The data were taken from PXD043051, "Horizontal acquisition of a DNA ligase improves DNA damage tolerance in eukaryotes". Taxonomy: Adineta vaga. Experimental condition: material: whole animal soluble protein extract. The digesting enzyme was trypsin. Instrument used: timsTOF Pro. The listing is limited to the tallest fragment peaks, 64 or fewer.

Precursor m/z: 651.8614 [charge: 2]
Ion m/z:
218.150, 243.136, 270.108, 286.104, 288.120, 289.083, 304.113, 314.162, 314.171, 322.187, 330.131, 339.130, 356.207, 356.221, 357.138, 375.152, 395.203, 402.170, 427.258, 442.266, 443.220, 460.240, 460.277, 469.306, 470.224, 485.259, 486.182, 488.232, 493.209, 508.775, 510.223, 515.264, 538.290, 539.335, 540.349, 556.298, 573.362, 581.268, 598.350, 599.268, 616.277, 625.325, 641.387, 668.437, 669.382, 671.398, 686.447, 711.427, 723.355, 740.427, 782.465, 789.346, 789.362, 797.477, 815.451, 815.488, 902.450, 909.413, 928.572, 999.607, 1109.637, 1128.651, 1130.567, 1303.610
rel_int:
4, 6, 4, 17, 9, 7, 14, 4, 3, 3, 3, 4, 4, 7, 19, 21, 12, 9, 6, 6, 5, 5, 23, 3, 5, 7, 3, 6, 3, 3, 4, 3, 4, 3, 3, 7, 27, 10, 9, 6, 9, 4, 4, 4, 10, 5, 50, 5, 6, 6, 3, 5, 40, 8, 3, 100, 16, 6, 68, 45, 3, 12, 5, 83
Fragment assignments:
- 218.150: y2
- 460.277: y4
- 573.362: y5
- 686.447: y6
- 815.488: y7
- 928.572: y8
- 999.607: y9
- 1128.651: y10
- 304.113: b3
- 375.152: b4
- 488.232: b5
- 442.266: y4-H2O
- 668.437: y6-H2O
- 797.477: y7-H2O
- 286.104: b3-H2O
- 357.138: b4-H2O
- 470.224: b5-H2O
- 599.268: b6-H2O
- 460.240: a5
- 243.136: internal LE
- 270.108: internal SEA-H2O
- 288.120: internal SEA
- 314.171: internal EAL
- 356.221: internal LEL
- 427.258: internal ALEL
- 469.306: internal LELI
- 485.259: internal ELIE
Leading candidate: SSEALELIELAK - 0.99
Mods: none
Formula: C57H99N13O21
Monoisotopic mass: 1301.7078 Da
Precursor error: +0.3 ppm
Matched intensity: 61%
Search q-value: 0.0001
Residues the ladder does not order: E9-L10, A11-K12